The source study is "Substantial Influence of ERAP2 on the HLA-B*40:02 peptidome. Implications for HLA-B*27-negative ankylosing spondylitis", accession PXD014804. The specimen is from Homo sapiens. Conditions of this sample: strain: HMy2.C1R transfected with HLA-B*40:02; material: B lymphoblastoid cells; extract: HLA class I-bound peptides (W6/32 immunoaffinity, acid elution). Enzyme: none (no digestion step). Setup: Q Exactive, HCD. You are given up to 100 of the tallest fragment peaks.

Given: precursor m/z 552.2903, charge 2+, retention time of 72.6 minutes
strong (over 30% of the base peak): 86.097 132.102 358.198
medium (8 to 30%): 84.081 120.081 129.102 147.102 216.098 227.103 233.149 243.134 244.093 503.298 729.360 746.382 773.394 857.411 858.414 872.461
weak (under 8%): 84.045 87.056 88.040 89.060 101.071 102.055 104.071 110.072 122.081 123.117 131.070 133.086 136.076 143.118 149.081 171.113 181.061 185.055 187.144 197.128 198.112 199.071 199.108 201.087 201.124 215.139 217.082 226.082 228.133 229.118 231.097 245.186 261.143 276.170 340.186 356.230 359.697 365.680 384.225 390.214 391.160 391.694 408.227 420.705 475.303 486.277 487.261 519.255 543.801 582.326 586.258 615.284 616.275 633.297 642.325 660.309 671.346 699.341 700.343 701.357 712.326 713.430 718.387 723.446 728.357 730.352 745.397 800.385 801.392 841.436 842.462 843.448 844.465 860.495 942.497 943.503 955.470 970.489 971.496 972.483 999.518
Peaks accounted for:
y_1: 132.102
y_2: 261.143
y_3: 358.198
y_6: 713.430
y_7: 860.495
b_2: 244.093
b_3: 391.160
b_4: 519.255
b_5: 633.297
b_6: 746.382
b_7: 843.448
b_8: 972.483
y_2-H2O: 243.134
y_3-H2O: 340.186
y_7-H2O: 842.462
b_2-H2O: 226.082
b_5-H2O: 615.284
b_5-NH3: 616.275
b_6-NH3: 729.360
b_8-NH3: 955.470
a_1: 87.056
a_2: 216.098
a_6: 718.387
PE-CO internal: 199.108
PE internal: 227.103
NI internal: 228.133
FK internal: 276.170
KNI internal: 356.230
FKN internal: 390.214
FKNI internal: 503.298
E-H2O immonium: 84.045
K-NH3 immonium: 84.081
L/I immonium: 86.097
E immonium: 102.055
F immonium: 120.081
Possible sequences:
1. NEFKNIPEI (0.99)
Elemental formula: C50H78N12O16
Mass error: +0.2 ppm
Share of listed intensity explained: 60%
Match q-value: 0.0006
Source protein: Uncharacterized protein CXorf38 (CXorf38, Q8TB03)
Measured neutral mass: 1102.566 Da